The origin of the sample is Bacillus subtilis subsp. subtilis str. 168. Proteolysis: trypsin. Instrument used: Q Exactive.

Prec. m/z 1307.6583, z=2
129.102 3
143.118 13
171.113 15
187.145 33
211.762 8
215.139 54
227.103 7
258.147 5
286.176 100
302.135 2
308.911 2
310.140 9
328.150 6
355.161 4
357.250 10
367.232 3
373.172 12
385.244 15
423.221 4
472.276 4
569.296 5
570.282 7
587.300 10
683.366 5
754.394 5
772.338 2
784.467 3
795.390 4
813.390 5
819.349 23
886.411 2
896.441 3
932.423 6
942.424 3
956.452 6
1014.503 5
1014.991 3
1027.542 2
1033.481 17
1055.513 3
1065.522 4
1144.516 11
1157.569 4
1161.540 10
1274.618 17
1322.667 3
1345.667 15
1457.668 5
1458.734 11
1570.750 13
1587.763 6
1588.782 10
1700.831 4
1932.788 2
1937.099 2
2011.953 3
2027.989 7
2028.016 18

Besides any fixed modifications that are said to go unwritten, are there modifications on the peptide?
No.

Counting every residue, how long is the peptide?
It has 24 residues.

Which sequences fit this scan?
1) TIAVSDPETIELAIQTLKEENDNA, probability 99%

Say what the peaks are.
143.118 is internal AV-28, 171.113 is internal AV, 187.145 is a2, 215.139 is b2, 227.103 is internal PE, 258.147 is internal KE, 286.176 is b3, 302.135 is internal VSD, 310.140 is internal PET-18, 328.150 is internal PET, 357.250 is a4, 367.232 is b4-18, 373.172 is internal AVSD, 385.244 is b4, 472.276 is b5, 569.296 is b6-18, 587.300 is b6, 795.390 is b8-18, 813.390 is b8, 819.349 is y7, 896.441 is b9-18, 932.423 is y8, 1014.503 is y18^2, 1027.542 is b10, 1033.481 is y9, 1144.516 is y10-17, 1161.540 is y10, 1274.618 is y11, 1322.667 is b13-18, 1345.667 is y12, 1458.734 is y13, 1570.750 is y14-17, 1587.763 is y14, 2028.016 is y18

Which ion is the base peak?
The peak at m/z 286.176 comes from b3, that is, the first 3 residues (TIA), charge 1+.

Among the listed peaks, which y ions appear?
y7, y8, y9, y10, y11, y12, y13, y14 and y18.

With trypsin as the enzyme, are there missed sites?
The missed-cleavage count is 1, with no cut after K18.

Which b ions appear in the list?
b2, b3, b4, b5, b6, b8 and b10.